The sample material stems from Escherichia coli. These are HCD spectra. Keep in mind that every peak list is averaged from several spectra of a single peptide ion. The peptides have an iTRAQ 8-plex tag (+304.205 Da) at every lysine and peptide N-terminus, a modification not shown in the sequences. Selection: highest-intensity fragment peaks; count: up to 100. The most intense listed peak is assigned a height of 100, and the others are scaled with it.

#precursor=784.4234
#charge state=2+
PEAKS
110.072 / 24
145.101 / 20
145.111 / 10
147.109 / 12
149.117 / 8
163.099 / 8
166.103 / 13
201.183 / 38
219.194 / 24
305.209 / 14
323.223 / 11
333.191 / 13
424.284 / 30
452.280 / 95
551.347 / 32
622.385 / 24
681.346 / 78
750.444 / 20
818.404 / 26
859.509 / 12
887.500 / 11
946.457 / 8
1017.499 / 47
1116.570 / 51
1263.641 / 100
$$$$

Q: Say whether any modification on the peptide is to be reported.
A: None to report.

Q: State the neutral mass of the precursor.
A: (m/z − 1.00728) × 2 = 1566.832 Da.

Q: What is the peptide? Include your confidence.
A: FVAQHPNHTGR
Reliability: 99%

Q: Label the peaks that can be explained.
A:
m/z 333.191: y3
m/z 681.346: y6
m/z 818.404: y7
m/z 946.457: y8
m/z 1017.499: y9
m/z 1116.570: y10
m/z 452.280: b1
m/z 551.347: b2
m/z 622.385: b3
m/z 750.444: b4
m/z 887.500: b5
m/z 424.284: a1
m/z 859.509: a5
m/z 110.072: immonium H
m/z 305.209: intact tag

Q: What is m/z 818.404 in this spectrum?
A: Ion: y7. m/z: 818.404. Corresponds to the last 7 residues (HPNHTGR), charge 1+.